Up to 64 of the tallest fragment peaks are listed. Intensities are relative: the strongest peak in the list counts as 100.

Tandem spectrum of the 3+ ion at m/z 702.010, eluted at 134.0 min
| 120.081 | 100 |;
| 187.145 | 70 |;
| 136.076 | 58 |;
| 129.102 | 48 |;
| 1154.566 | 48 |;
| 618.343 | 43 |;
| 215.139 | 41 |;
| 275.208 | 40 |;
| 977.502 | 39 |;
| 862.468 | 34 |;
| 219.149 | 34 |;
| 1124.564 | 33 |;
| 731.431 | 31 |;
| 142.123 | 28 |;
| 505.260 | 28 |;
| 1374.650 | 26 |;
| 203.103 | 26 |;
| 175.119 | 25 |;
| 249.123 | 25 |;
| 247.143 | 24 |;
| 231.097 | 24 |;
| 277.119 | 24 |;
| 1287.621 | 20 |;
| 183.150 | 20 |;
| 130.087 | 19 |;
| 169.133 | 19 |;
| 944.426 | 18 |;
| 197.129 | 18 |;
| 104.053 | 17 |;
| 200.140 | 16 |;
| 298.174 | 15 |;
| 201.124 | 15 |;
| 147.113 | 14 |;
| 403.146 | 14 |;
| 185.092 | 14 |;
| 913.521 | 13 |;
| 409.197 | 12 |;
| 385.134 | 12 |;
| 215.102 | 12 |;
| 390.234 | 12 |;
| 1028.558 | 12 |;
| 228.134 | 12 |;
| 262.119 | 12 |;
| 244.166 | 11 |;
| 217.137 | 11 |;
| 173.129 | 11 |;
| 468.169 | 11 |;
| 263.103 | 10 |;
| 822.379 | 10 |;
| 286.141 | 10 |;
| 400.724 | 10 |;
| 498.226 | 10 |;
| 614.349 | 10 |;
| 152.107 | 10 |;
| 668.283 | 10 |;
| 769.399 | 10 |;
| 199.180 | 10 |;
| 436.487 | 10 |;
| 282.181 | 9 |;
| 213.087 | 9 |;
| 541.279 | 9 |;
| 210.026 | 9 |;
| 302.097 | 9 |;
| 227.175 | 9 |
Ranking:
* LTTEGDLSYFDMLLDDKK [0.99]
Chemical formula: C93H146N20O33S; From protein: Outer dynein arm-docking complex subunit 4 (DPMN_074632, A0A9D3YFQ9); Position in protein: 141-158; Measured neutral mass: 2103.008 Da; Stretches of unproven order: L1-T2, T3-L7
Peak assignments:
| 120.081 | 100 | imm(F);
| 187.145 | 70 | a2;
| 136.076 | 58 | imm(Y);
| 129.102 | 48 | y1-H2O;
| 1154.566 | 48 | ?;
| 618.343 | 43 | y5;
| 215.139 | 41 | b2;
| 275.208 | 40 | y2;
| 977.502 | 39 | y8;
| 862.468 | 34 | y7;
| 219.149 | 34 | ?;
| 1124.564 | 33 | y9;
| 731.431 | 31 | y6;
| 142.123 | 28 | ?;
| 505.260 | 28 | y4;
| 1374.650 | 26 | y11;
| 203.103 | 26 | int(TT);
| 175.119 | 25 | ?;
| 249.123 | 25 | ?;
| 247.143 | 24 | ?;
| 231.097 | 24 | int(TE);
| 277.119 | 24 | ?;
| 1287.621 | 20 | y10;
| 183.150 | 20 | ?;
| 130.087 | 19 | y1-NH3;
| 169.133 | 19 | ?;
| 944.426 | 18 | ?;
| 197.129 | 18 | b2-H2O;
| 104.053 | 17 | imm(M);
| 200.140 | 16 | ?;
| 298.174 | 15 | b3-H2O;
| 201.124 | 15 | int(LS);
| 147.113 | 14 | y1;
| 403.146 | 14 | int(TEGD);
| 185.092 | 14 | int(TT-H2O);
| 913.521 | 13 | ?;
| 409.197 | 12 | ?;
| 385.134 | 12 | ?;
| 215.102 | 12 | ?;
| 390.234 | 12 | y3;
| 1028.558 | 12 | ?;
| 228.134 | 12 | ?;
| 262.119 | 12 | ?;
| 244.166 | 11 | ?;
| 217.137 | 11 | ?;
| 173.129 | 11 | int(LS-CO);
| 468.169 | 11 | ?;
| 263.103 | 10 | int(FD);
| 822.379 | 10 | ?;
| 286.141 | 10 | int(GDL);
| 400.724 | 10 | ?;
| 498.226 | 10 | ?;
| 614.349 | 10 | ?;
| 152.107 | 10 | ?;
| 668.283 | 10 | ?;
| 769.399 | 10 | ?;
| 199.180 | 10 | int(LL-CO);
| 436.487 | 10 | ?;
| 282.181 | 9 | ?;
| 213.087 | 9 | int(TE-H2O);
| 541.279 | 9 | ?;
| 210.026 | 9 | ?;
| 302.097 | 9 | int(EGD);
| 227.175 | 9 | int(LL)

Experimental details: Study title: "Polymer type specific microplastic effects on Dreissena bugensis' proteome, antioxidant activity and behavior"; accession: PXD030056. Taxon: Dreissena rostriformis bugensis. Conditions of this sample: material: digestive gland. Digest: trypsin. Which instrument? Q Exactive HF-X.